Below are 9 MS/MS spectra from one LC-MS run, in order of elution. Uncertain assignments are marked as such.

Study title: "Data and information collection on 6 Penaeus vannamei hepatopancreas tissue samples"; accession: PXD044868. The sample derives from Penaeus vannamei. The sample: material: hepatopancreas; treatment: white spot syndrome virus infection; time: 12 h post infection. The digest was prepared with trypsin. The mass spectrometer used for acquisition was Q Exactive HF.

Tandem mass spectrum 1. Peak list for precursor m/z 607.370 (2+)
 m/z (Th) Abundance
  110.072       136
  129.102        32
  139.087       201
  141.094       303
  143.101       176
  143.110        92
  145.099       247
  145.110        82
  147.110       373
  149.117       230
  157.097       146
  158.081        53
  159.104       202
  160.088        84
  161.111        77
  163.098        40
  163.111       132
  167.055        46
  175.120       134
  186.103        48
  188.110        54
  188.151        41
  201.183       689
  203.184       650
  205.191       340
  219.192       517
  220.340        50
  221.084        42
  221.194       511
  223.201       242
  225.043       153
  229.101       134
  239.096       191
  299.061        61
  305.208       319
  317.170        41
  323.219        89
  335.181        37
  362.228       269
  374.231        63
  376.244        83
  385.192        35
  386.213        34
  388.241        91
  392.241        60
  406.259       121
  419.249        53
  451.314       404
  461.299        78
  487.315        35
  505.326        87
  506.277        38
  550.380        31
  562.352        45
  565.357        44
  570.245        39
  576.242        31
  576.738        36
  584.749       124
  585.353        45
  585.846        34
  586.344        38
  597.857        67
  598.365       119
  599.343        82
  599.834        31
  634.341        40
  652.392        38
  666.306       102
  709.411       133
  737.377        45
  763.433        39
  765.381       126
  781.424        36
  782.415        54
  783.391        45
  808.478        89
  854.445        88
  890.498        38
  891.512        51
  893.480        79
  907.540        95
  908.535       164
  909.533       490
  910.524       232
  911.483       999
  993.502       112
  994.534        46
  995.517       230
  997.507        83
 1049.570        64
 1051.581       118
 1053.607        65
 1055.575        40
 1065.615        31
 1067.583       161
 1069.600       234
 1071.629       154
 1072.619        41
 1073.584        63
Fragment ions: 451.314: y1 +K[+304.2054]; 565.357: y3 +GG; 652.392: y4 +S; 709.411: y5 +G; 392.241: b1 +[+304.2054]-S; 505.326: b2 +L; 562.352: b3 +G; 763.433: b6 +SGG; 487.315: b2-H2O; 598.365: precursor-H2O(2+)
Potential peptides:
1. [+304.2054]-SLGSGGK[+304.2054] [45%]

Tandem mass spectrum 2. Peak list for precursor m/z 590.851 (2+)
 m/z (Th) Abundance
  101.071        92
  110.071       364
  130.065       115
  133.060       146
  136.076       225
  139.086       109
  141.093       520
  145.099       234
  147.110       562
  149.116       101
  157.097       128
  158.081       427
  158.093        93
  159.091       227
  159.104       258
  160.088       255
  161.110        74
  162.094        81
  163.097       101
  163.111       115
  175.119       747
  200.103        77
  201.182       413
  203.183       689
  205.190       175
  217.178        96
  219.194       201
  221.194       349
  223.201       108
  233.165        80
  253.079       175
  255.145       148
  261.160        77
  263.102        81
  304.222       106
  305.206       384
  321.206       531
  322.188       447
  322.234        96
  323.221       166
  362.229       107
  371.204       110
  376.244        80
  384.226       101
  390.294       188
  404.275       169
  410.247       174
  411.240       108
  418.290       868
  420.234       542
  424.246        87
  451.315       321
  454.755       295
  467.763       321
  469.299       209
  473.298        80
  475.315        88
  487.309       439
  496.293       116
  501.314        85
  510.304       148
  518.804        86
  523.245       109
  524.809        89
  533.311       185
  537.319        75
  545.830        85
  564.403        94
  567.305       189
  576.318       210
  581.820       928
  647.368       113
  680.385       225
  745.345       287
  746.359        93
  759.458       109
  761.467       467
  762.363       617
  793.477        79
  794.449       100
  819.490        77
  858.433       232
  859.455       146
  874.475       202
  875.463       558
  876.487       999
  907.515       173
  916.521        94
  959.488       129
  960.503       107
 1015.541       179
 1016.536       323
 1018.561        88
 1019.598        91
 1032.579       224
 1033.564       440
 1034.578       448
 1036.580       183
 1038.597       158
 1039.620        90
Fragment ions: 175.119: y1 +R; 501.314: y4 +INV; 761.467: y6 +FL; 420.234: b1 +[+304.2054]-D; 567.305: b2 +F; 680.385: b3 +L; 793.477: b4 +I; 907.515: b5 +N; 158.093: y1-NH3; 371.204: y3-NH3
Potential peptides:
1. [+304.2054]-DFLINVR [65%]

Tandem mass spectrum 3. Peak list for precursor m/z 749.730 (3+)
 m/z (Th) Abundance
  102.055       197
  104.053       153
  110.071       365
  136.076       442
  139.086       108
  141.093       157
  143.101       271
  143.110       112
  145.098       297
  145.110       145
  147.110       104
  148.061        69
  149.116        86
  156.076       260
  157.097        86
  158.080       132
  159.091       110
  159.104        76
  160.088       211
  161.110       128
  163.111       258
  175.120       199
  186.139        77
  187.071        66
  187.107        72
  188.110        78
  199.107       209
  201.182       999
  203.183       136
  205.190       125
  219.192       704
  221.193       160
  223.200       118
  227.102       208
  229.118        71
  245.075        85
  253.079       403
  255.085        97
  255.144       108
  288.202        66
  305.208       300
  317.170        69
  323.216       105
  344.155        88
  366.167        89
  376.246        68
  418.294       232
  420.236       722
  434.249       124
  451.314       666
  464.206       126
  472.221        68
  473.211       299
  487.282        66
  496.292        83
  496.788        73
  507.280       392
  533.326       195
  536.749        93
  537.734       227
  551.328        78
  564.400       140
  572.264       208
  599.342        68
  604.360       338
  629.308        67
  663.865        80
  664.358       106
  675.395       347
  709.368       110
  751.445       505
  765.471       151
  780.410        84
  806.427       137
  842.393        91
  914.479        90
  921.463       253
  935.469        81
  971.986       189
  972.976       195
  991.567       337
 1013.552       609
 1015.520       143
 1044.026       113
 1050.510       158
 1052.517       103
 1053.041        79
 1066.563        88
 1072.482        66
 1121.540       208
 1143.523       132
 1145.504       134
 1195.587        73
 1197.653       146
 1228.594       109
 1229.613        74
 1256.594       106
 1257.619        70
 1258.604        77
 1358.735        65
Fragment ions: -
Potential peptides: not identified

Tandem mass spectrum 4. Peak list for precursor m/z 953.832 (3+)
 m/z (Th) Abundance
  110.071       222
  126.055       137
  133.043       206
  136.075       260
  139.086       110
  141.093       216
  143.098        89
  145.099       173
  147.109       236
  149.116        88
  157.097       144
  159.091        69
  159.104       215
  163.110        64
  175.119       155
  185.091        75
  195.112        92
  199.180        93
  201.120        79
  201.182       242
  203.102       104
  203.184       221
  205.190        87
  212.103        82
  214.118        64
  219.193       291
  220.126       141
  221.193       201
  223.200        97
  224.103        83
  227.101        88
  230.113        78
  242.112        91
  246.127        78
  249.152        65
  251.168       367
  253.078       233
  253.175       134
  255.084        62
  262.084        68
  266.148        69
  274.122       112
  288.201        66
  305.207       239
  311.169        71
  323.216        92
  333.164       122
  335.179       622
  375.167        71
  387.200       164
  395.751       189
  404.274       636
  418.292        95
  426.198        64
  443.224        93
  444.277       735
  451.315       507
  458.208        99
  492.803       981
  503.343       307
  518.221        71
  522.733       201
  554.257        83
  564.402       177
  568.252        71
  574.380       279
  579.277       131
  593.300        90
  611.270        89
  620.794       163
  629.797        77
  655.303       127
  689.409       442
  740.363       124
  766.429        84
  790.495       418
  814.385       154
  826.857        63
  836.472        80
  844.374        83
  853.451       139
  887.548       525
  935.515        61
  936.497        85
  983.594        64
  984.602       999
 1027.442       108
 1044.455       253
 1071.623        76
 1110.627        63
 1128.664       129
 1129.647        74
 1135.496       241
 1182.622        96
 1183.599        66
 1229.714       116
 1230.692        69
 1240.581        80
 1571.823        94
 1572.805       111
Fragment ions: 451.315: y1 +K[+304.2054]; 564.402: y2 +I; 790.495: y4 +PE; 395.751: y4(2+); 887.548: y5 +P; 444.277: y5(2+); 984.602: y6 +P; 492.803: y6(2+); 1071.623: y7 +S; 1128.664: y8 +G; 230.113: b2 +QT; 443.224: b4 +VN; 844.374: b8; 1044.455: b10 +AE; 212.103: b2-H2O; 311.169: b3-H2O; 426.198: b4-NH3; 554.257: b5-NH3; 611.270: b6-NH3; 1240.581: b12-H2O; 224.103: int GSP-H2O; 242.112: int GSP; 375.167: int LTC[+57.0215]; 133.043: imm. C(cam)
Potential peptides:
1. QTVNQGSEAELTC[+57.0215]IVTGSPPPEIK[+304.2054] [99%]
Mods: carbamidomethylation on C13 and an iTRAQ 8-plex tag on K24 | Calculated mass: 2858.4638 Da | Matched intensity: 35% | Order not fixed by the main ion series: Q1-T2, V3-N4, Q5-E8, A9-E10, L11-T16, P21-E22

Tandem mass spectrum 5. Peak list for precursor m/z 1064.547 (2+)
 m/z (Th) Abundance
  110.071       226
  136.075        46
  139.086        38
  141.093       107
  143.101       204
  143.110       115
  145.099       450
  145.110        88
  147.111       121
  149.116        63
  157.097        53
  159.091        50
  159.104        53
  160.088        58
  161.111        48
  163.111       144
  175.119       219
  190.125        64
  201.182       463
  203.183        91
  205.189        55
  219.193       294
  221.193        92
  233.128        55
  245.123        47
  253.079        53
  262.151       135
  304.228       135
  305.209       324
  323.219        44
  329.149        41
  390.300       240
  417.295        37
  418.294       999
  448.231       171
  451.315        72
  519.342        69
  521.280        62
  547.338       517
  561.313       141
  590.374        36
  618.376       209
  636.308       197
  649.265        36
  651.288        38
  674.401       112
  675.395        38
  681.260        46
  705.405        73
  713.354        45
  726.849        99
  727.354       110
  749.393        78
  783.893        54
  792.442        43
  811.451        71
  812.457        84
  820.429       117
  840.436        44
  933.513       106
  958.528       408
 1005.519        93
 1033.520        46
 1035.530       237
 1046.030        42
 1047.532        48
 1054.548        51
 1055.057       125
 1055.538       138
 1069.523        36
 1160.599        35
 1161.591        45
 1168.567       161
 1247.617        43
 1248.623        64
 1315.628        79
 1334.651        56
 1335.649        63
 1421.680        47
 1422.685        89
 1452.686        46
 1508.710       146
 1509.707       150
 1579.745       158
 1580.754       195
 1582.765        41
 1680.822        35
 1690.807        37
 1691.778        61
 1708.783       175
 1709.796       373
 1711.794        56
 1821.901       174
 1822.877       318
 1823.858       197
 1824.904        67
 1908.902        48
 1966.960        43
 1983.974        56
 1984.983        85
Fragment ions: 175.119: y1 +R; 262.151: y2 +S; 448.231: y3 +W; 561.313: y4 +L; 674.401: y5 +L; 811.451: y6 +H; 958.528: y7 +F; 1160.599: y9 +SD; 1247.617: y10 +S; 1334.651: y11 +S; 1421.680: y12 +S; 1508.710: y13 +S; 1579.745: y14 +A; 1708.783: y15 +E; 418.294: b1 +[+304.2054]-L; 547.338: b2 +E; 618.376: b3 +A; 705.405: b4 +S; 792.442: b5 +S; 1168.567: b9; 1315.628: b10 +F; 1452.686: b11 +H; 726.849: b11(2+); 245.123: y2-NH3; 1055.538: y8-H2O; 1690.807: y15-H2O; 1691.778: y15-NH3; 1035.530: b8-H2O; 390.300: a1; 519.342: a2; 590.374: a3; 1054.548: precursor-H2O(2+); 110.071: imm. H; 159.091: imm. W; 727.354: b11(2+) 13C; 812.457: y6 13C; 1055.057: precursor-H2O(2+) 13C; 1248.623: y10 13C; 1335.649: y11 13C; 1422.685: y12 13C; 1509.707: y13 13C; 1580.754: y14 13C; 1709.796: y15 13C
Potential peptides:
1. [+304.2054]-LEASSSSSDFHLLWSR selected as M+2 [50%]
2. [+304.2054]-IEASSSSSDFHLLWSR selected as M+2 [50%]
These differ only by I and L, which have the same mass.

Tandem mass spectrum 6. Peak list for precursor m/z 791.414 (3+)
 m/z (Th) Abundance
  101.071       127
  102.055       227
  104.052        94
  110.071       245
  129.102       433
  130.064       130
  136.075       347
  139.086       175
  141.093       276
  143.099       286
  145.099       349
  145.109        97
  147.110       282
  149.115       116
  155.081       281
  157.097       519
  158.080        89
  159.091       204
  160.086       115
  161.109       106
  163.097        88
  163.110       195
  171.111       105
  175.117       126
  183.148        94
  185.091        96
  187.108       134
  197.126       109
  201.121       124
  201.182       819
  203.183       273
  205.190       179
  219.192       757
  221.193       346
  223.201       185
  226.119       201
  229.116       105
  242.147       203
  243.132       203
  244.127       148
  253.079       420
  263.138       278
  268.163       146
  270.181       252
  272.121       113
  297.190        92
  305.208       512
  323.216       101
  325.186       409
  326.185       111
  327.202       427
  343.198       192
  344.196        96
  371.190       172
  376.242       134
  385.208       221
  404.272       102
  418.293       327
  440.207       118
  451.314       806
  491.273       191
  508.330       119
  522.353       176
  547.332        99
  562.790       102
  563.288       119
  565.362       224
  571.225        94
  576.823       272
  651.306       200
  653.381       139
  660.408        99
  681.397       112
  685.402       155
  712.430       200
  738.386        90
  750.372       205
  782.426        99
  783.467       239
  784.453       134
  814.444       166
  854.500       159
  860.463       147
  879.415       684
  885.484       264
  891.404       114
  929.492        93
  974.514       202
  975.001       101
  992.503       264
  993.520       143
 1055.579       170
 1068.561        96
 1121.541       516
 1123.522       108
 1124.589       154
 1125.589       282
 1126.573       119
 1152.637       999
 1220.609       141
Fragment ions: 685.402: y6; 343.198: y6(2+); 814.444: y7 +E; 885.484: y8 +A; 1055.579: y10 +GL; 1152.637: y11 +P; 576.823: y11(2+); 491.273: b2 +[+304.2054]-AD; 651.306: b3 +C[+57.0215]; 750.372: b4 +V; 879.415: b5 +E; 992.503: b6 +L; 1121.541: b7 +E; 1220.609: b8 +V; 242.147: int GLA; 268.163: int PGL; 371.190: int GLAE; 102.055: imm. E
Potential peptides:
1. [+304.2054]-ADC[+57.0215]VELEVPGLAENRPSVL [99%]
Mods: an iTRAQ 8-plex tag on the N-terminus and carbamidomethylation on C3 | Calculated mass: 2371.2360 Da | Matched intensity: 23% | Order not fixed by the main ion series: A1-D2, G10-L11, N14-L19

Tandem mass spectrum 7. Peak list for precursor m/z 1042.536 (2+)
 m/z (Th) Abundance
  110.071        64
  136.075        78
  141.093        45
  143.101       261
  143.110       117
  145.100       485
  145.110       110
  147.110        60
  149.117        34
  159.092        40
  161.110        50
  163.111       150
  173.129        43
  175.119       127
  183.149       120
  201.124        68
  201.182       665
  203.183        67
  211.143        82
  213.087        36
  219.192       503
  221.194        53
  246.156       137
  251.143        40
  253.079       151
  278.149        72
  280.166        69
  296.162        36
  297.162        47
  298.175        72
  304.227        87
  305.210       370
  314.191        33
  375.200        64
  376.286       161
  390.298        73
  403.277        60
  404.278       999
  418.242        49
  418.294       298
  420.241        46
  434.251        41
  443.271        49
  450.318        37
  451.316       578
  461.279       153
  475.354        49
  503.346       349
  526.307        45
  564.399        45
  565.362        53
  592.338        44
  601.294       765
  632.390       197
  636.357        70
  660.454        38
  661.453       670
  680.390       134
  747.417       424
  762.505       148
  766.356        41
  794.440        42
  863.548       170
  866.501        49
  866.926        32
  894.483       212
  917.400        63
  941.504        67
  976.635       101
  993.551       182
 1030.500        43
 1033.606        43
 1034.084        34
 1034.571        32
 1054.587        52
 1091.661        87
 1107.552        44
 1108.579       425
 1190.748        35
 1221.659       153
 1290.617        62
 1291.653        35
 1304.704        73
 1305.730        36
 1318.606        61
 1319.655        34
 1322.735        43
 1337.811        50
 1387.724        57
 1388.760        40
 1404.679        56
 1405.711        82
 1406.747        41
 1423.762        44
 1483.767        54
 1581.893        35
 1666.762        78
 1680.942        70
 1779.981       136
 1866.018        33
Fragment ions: 175.119: y1 +R; 246.156: y2 +A; 375.200: y3 +E; 601.294: y5 +PE; 917.400: y8 +SND; 1030.500: y9 +I; 1290.617: y11 +FL; 1404.679: y12 +N; 1666.762: y14 +FD; 418.294: b1 +[+304.2054]-I; 565.362: b2 +F; 680.390: b3 +D; 794.440: b4 +N; 941.504: b5 +F; 1054.587: b6 +L; 1483.767: b10; 390.298: a1; 305.210: cleaved tag
Potential peptides:
1. [+304.2054]-IFDNFLISNDPEEAR [99%]
Mods: an iTRAQ 8-plex tag on the N-terminus | Calculated mass: 2083.0529 Da | Matched intensity: 19% | Order not fixed by the main ion series: S8-D10, P11-E12

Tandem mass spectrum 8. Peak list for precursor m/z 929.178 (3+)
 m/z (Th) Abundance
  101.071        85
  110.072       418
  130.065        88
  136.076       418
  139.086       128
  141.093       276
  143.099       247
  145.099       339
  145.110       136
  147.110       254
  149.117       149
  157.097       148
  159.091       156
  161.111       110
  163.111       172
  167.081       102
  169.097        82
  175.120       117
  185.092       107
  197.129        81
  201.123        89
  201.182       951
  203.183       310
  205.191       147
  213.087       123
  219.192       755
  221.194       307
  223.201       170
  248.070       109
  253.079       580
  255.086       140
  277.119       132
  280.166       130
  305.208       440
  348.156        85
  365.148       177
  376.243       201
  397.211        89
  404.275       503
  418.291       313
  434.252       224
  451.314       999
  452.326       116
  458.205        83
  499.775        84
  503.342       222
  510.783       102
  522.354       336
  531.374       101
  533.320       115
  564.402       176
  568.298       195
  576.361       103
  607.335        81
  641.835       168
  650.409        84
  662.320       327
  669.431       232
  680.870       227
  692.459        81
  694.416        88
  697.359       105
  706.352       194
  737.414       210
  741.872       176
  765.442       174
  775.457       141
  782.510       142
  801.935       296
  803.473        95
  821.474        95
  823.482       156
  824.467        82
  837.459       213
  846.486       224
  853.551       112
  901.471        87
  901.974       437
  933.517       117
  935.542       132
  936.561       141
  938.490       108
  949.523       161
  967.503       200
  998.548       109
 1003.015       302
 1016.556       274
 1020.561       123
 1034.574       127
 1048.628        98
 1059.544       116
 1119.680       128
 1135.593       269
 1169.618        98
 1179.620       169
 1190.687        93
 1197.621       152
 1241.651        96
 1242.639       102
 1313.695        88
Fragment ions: 451.314: y1 +K[+304.2054]; 564.402: y2 +I; 692.459: y3 +Q; 935.542: y5 +DQ; 1048.628: y6 +L; 1119.680: y7 +A; 1190.687: y8 +A; 376.243: b1 +[+304.2054]-A; 576.361: b3 +SL; 821.474: b6 +SSA; 949.523: b7 +Q; 1020.561: b8 +A; 1135.593: b9 +D; 101.071: imm. Q
Potential peptides:
1. [+304.2054]-ASLSSAQADFEALAALDQQIK[+304.2054] [90%]
Mods: an iTRAQ 8-plex tag on the N-terminus and an iTRAQ 8-plex tag on K21 | Calculated mass: 2784.5119 Da | Matched intensity: 14% | Order not fixed by the main ion series: S2-L3, S4-A6, F10-L13, D17-Q18

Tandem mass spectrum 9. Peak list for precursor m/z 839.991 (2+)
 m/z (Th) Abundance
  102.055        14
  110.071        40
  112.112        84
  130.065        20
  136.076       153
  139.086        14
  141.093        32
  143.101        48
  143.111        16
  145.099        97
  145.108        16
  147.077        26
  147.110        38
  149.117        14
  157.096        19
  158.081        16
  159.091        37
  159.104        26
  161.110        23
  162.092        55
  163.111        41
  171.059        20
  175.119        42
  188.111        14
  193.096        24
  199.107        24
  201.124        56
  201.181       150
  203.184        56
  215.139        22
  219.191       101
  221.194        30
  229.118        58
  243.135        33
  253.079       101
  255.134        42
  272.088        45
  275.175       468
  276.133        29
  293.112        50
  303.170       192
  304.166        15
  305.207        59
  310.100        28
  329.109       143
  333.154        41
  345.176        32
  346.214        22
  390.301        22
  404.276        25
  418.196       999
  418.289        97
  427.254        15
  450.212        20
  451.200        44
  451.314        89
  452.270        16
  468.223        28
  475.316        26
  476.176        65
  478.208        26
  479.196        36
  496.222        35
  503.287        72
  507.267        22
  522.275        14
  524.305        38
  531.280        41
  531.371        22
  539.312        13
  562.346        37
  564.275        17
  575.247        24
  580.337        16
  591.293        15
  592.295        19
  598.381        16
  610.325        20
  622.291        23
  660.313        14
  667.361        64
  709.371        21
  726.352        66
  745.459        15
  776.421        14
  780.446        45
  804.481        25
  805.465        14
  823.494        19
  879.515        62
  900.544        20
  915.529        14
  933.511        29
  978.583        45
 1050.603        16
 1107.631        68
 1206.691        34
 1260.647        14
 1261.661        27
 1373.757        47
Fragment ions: 451.314: y1 +K[+304.2054]; 598.381: y2 +F; 418.289: b1 +[+304.2054]-L; 475.316: b2 +G; 562.346: b3 +S; 933.511: b6 +LEE; 390.301: a1; 102.055: imm. E
Potential peptides:
1. [+304.2054]-LGSLEEFFK[+304.2054] selected as M+1 [85%]
Mods: an iTRAQ 8-plex tag on the N-terminus and an iTRAQ 8-plex tag on K9 | Calculated mass: 1676.9599 Da | Matched intensity: 6% | Order not fixed by the main ion series: L4-E6